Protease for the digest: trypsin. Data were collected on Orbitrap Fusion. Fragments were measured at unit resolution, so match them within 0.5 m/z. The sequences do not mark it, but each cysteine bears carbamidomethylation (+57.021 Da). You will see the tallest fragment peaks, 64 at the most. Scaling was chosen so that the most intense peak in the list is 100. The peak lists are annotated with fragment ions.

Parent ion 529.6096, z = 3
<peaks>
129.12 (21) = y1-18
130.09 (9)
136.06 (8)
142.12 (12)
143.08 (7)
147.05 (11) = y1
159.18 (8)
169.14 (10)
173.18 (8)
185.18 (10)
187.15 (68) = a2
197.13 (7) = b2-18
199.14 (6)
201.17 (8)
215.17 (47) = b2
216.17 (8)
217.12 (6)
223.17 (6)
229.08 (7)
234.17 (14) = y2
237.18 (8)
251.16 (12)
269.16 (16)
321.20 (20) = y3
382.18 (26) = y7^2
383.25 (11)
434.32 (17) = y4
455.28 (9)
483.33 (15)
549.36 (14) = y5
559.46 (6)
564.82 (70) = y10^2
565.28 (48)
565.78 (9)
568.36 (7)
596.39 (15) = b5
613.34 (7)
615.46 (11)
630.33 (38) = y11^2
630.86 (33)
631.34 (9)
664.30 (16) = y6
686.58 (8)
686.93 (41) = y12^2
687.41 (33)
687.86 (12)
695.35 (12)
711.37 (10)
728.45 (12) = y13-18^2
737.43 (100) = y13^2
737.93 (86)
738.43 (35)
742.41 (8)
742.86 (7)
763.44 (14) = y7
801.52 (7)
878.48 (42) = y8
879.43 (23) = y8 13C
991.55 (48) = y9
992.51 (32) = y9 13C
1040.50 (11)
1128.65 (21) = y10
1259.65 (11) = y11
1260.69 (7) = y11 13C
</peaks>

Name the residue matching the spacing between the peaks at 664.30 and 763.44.
The distance between the peaks is 99.14, which fits the residue mass of valine (V), 99.07.

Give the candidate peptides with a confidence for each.
ITIMHLDVDDLSSK
Confidence: high, 99%

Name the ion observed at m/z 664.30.
At m/z 664.30: y6, corresponding to the last 6 residues (DDLSSK), charge 1+.